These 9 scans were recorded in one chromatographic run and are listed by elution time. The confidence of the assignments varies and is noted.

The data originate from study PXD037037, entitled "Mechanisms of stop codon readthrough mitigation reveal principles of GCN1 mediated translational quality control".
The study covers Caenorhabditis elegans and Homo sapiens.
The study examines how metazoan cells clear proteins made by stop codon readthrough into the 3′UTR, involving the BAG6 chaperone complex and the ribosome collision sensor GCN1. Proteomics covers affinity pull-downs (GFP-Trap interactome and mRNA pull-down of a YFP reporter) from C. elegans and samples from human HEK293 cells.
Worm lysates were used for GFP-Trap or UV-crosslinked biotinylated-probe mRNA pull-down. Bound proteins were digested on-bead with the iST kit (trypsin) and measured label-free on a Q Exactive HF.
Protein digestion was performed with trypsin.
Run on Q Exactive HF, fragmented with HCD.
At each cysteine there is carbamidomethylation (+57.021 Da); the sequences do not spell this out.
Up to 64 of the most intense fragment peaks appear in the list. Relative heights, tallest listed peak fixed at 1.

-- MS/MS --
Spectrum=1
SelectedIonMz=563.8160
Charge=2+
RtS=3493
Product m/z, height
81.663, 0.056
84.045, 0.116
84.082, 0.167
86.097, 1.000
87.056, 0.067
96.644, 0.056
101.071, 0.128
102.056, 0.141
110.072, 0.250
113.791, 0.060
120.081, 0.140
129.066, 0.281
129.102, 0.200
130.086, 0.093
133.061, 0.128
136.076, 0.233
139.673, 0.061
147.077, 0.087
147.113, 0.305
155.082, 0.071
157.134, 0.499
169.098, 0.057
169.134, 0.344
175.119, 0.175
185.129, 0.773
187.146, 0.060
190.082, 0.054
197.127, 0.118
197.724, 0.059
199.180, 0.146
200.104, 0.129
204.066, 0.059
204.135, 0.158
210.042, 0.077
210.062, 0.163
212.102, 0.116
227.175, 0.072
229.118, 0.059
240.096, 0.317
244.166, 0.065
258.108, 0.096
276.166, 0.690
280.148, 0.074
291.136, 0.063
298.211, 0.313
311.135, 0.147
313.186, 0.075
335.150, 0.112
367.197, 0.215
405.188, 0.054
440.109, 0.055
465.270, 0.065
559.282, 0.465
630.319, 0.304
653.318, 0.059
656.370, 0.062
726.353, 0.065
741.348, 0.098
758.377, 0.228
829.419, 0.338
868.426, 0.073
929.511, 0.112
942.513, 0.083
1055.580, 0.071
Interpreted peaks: 175.119 = y1; 276.166 = y2; 559.282 = y5; 280.148 = y5 2+; 630.319 = y6; 758.377 = y7; 829.419 = y8; 942.513 = y9; 1055.580 = y10; 185.129 = b2; 298.211 = b3; 741.348 = y7-NH3; 157.134 = a2; 169.098 = int. AP; 199.180 = int. LL-CO; 200.104 = int. AQ; 227.175 = int. LL; 313.186 = int. LAQ; 84.045 = immonium Q-NH3; 86.097 = immonium L/I; 101.071 = immonium Q
Best match: ALLAQAPADTR (almost certain)

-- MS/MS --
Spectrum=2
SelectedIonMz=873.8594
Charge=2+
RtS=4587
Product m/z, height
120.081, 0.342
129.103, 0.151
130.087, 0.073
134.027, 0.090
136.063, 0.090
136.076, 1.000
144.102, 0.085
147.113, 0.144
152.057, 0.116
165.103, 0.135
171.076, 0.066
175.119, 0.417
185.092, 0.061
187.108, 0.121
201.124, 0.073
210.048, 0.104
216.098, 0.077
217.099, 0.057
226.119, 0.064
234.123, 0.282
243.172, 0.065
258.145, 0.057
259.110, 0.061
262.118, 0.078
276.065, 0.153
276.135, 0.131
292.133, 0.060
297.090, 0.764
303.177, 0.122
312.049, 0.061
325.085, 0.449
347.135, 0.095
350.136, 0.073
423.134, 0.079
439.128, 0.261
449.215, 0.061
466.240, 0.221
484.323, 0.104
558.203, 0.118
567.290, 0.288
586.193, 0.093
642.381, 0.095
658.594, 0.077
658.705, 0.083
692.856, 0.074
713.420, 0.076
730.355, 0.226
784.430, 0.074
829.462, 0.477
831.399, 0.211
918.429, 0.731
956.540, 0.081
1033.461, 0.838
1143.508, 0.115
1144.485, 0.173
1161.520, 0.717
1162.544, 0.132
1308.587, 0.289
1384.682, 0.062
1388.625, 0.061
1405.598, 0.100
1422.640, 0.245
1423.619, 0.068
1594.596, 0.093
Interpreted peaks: no ion series assigned
Best match: unknown

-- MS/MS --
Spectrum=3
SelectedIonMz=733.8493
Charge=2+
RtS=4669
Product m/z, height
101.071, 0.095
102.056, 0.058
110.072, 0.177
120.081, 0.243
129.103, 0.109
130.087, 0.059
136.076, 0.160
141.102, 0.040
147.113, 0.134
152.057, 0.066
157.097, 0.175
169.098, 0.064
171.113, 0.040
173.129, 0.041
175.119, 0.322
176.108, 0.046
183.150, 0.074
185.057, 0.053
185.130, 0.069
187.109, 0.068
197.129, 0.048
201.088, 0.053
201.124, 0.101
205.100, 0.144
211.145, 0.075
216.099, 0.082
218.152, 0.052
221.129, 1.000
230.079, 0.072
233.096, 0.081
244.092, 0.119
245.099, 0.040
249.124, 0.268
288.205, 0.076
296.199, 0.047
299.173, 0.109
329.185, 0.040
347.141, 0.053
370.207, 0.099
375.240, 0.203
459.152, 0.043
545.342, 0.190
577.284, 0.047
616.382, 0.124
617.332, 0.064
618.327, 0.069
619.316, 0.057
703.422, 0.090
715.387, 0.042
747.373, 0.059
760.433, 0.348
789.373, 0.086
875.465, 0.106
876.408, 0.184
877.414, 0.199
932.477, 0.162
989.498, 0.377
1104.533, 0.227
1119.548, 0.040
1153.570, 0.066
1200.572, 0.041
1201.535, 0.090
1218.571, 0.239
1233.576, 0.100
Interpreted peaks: 175.119 = y1; 617.332 = y5; 789.373 = y7; 876.408 = y8; 989.498 = y9; 233.096 = b2; 347.141 = b3; 459.152 = b4-NH3; 205.100 = a2; 102.056 = immonium E; 877.414 = y8 isotope
Best match: TMNELSGDLEAER picked at isotope +2 (highly likely)

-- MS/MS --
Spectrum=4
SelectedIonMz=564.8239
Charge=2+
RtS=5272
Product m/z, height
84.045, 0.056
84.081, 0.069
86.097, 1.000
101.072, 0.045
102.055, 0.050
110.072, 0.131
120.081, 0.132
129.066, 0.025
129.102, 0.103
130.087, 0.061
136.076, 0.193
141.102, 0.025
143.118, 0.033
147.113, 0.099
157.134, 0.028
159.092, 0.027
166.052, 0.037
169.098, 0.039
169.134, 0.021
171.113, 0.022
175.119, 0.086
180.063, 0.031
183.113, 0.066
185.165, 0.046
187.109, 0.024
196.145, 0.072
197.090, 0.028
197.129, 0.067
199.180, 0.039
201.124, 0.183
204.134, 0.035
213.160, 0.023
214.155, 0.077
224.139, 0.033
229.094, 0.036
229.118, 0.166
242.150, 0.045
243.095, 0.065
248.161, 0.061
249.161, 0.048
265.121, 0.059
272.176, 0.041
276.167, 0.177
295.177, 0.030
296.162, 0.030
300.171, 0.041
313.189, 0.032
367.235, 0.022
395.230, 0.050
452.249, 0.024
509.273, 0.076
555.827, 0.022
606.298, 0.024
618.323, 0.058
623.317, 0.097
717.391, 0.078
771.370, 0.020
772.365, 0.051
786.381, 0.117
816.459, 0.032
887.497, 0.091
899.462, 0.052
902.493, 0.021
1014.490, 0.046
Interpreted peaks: 175.119 = y1; 276.167 = y2; 618.323 = y5; 717.391 = y6; 816.459 = y7; 887.497 = y8; 242.150 = b2; 313.189 = b3; 224.139 = b2-H2O; 295.177 = b3-H2O; 296.162 = b3-NH3; 395.230 = b4-NH3; 101.072 = a1; 214.155 = a2; 84.045 = immonium Q-NH3; 86.097 = immonium L/I
Best match: QLAVVNLDTR (almost certain)

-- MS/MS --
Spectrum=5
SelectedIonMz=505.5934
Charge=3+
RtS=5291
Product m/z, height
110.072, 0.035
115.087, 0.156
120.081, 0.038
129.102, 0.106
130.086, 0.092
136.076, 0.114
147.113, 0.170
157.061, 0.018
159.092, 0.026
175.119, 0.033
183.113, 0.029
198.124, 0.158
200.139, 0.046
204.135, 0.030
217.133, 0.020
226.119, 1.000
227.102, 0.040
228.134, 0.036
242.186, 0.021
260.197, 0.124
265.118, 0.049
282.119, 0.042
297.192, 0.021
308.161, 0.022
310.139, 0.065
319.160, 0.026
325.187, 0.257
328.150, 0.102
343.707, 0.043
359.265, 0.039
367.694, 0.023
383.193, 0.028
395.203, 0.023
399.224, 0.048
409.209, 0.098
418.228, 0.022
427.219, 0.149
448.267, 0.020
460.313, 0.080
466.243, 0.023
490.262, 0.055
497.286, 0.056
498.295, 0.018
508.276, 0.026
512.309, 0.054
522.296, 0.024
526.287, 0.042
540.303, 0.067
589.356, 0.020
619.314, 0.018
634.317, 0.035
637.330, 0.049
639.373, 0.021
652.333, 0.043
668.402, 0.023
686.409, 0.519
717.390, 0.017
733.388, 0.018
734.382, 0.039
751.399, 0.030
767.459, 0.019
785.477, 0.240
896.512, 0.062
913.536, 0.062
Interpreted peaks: 175.119 = y1; 490.262 = y4; 637.330 = y5; 734.382 = y6; 367.694 = y6 2+; 282.119 = b3; 395.203 = b4; 466.243 = b5; 619.314 = y5-H2O; 110.072 = immonium H; 120.081 = immonium F
Best match: SGHIAVDTPFSVER (highly likely)

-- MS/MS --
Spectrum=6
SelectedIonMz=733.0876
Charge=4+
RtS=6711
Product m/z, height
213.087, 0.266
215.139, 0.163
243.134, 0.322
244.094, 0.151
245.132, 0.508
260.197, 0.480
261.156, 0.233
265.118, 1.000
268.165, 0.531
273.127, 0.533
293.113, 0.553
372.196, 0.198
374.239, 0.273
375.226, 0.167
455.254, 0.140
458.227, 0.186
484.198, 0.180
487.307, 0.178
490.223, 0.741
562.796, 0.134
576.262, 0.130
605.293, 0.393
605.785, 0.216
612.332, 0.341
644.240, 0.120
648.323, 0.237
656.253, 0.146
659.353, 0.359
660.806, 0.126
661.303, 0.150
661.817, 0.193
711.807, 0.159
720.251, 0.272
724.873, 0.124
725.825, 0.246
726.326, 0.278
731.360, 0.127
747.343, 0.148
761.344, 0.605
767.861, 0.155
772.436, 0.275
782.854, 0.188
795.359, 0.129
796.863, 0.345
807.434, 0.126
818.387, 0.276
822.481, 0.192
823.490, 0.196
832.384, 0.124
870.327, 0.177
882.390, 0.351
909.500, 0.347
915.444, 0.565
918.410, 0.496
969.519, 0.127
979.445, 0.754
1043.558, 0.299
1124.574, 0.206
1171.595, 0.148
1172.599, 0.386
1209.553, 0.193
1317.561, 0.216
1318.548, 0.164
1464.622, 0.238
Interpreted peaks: 1209.553 = y11; 605.293 = y11 2+; 661.817 = y12 2+; 767.861 = y14 2+; 644.240 = b5; 870.327 = b7; 484.198 = b8 2+; 576.262 = b10 2+; 918.410 = b25 3+; 915.444 = y17-H2O 2+; 213.087 = b2-CH4SO
Best match: M(+15.99)EHETPEPLAELPDLPGPSSSEHQQR picked at isotope +2 (about even); MEH(+15.99)ETPEPLAELPDLPGPSSSEHQQR picked at isotope +2 (less likely)
These differ only in where the modification sits.

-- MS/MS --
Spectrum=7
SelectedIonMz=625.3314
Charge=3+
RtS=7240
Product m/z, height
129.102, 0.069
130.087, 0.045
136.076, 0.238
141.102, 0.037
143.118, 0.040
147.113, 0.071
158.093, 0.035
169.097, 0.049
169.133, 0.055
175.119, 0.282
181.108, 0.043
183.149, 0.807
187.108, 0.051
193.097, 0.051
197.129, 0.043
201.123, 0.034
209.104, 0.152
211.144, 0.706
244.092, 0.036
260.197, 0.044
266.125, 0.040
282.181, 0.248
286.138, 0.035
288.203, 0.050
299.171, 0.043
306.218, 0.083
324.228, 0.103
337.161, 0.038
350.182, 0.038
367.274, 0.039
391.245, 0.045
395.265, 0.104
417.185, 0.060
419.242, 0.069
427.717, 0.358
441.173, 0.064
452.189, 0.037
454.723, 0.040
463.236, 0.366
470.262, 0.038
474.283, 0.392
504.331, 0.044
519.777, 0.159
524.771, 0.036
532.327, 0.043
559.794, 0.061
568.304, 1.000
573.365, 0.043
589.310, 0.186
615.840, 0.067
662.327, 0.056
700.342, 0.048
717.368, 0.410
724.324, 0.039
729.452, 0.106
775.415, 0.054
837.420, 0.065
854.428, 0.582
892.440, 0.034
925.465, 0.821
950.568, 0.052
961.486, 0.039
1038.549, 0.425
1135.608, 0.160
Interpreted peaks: 147.113 = y1; 260.197 = y2; 573.365 = y5; 729.452 = y7; 441.173 = b4; 724.324 = b7; 129.102 = y1-H2O; 130.087 = y1-NH3; 136.076 = immonium Y
Best match: TDSHPVSLSGYGVELAIK picked at isotope +1 (more likely than not)

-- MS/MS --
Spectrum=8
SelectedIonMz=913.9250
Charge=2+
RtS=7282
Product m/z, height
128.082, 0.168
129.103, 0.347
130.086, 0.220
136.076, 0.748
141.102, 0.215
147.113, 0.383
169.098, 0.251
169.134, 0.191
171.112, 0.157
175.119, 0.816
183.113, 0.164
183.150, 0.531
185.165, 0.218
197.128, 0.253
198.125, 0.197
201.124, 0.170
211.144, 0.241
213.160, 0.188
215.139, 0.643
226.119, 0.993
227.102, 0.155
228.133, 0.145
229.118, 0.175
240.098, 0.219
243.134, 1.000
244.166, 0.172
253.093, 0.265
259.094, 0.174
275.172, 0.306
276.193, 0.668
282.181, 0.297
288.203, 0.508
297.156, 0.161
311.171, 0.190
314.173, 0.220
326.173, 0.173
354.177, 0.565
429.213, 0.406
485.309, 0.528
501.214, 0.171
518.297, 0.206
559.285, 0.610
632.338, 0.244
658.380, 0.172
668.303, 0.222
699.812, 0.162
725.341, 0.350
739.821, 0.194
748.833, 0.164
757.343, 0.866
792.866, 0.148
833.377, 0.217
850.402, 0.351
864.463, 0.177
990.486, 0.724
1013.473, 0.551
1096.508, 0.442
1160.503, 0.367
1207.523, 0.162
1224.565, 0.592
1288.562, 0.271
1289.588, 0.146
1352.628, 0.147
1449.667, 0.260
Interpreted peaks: 175.119 = y1; 288.203 = y2; 518.297 = y4; 632.338 = y5; 850.402 = y6; 1013.473 = y7; 1160.503 = y8; 1288.562 = y9; 757.343 = y11 2+; 792.866 = y12 2+; 243.134 = b2; 314.173 = b3; 833.377 = y6-NH3; 1096.508 = y8-CH4SO; 1224.565 = y9-CH4SO; 1352.628 = y10-CH4SO; 699.812 = y10-H2O 2+; 725.341 = y11-CH4SO 2+; 748.833 = y11-NH3 2+; 215.139 = a2; 297.156 = int. APQ; 354.177 = int. PQQ; 501.214 = int. PQQM(+15.99); 136.076 = immonium Y
Best match: LEAPQQM(+15.99)YW(+31.99)NTELR (highly likely)

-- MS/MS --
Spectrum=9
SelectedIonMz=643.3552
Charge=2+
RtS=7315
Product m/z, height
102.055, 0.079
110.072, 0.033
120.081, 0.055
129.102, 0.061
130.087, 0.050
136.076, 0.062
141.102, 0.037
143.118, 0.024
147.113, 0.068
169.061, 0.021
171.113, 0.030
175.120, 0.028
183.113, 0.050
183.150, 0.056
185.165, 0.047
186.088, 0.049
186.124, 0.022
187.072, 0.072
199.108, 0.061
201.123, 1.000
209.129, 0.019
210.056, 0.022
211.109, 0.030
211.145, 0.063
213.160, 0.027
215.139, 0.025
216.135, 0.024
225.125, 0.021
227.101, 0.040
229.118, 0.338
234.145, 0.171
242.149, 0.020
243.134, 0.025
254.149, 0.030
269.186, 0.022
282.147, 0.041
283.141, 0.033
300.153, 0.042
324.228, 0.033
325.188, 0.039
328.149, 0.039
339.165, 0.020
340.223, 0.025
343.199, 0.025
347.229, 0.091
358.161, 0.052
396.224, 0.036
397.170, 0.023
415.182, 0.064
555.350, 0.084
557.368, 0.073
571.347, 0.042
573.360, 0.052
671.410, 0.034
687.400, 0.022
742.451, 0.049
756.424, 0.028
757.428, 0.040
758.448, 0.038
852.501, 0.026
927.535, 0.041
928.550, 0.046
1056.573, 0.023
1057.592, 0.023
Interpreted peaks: 147.113 = y1; 234.145 = y2; 347.229 = y3; 573.360 = y5; 687.400 = y6; 758.448 = y7; 928.550 = y9; 1057.592 = y10; 229.118 = b2; 358.161 = b3; 415.182 = b4; 129.102 = y1-H2O; 130.087 = y1-NH3; 216.135 = y2-H2O; 555.350 = y5-H2O; 211.109 = b2-H2O; 397.170 = b4-H2O; 201.123 = a2; 143.118 = int. GL-CO; 169.061 = int. EG-H2O; 171.113 = int. GL; 186.088 = int. AN; 187.072 = int. EG; 215.139 = int. LE-CO; 225.125 = int. LE-H2O; 242.149 = int. GLA; 243.134 = int. LE; 282.147 = int. LEG-H2O; 300.153 = int. LEG; 340.223 = int. P(+15.99)II; 102.055 = immonium E
Best match: DLEGLANP(+15.99)IISK (more likely than not)